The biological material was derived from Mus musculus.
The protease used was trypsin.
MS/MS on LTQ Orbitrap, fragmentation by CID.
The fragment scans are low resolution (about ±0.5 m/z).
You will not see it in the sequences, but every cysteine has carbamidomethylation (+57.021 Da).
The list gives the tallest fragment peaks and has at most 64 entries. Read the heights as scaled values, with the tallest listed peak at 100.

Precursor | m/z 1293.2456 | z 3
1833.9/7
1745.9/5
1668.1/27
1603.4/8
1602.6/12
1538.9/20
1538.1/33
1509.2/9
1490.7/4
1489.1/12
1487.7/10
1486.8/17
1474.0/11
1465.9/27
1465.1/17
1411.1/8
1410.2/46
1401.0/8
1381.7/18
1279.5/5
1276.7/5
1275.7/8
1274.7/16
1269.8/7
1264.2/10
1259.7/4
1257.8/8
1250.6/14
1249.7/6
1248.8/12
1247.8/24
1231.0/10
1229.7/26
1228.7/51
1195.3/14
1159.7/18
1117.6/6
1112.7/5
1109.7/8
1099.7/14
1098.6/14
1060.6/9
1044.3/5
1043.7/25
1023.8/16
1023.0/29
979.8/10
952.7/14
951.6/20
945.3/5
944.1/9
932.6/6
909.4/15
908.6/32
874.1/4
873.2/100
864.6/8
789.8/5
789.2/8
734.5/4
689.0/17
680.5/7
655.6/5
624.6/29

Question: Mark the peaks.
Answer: y17^2+ (873.2); y33^2+ (1538.1); y18^2+ (908.6); y12^2+ (624.6); y21^2+ or b22-H2O^2+ (1023.0); y35^2+ (1668.1); y12 (1247.8); y9 (951.6); y24^2+ (1159.7); y13^2+ (689.0); y9 isotope (952.7); y25^2+ (1195.3); y34^2+ (1602.6); y12 isotope (1248.8); y31^2+ (1474.0); y20^2+ (979.8); y26^2+ (1231.0); y32^2+ (1509.2); b10 (1060.6); y19^2+ (944.1); y30-H2O^2+ (1401.0); y15^2+ (789.2); b19 (1833.9); y39^3+ (1269.8); b11 (1117.6); b9 (932.6)

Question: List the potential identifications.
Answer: {"AEDEVMEGAQGGEDAATGDSAAAPAAEEPQAPAENAPKPK": "99%"}

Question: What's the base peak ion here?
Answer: The signal at m/z 873.2 corresponds to y17^2+, namely the last 17 residues (PAAEEPQAPAENAPKPK), charge 2+.

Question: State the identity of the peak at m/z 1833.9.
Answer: The m/z 1833.9 peak is b19, meaning the first 19 residues (AEDEVMEGAQGGEDAATGD), charge 1+.

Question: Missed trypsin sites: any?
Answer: Count: 0.

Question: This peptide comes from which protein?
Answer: Nucleosome assembly protein 1-like 5 (Nap1l5, Q9JJF0), residues 14 to 53.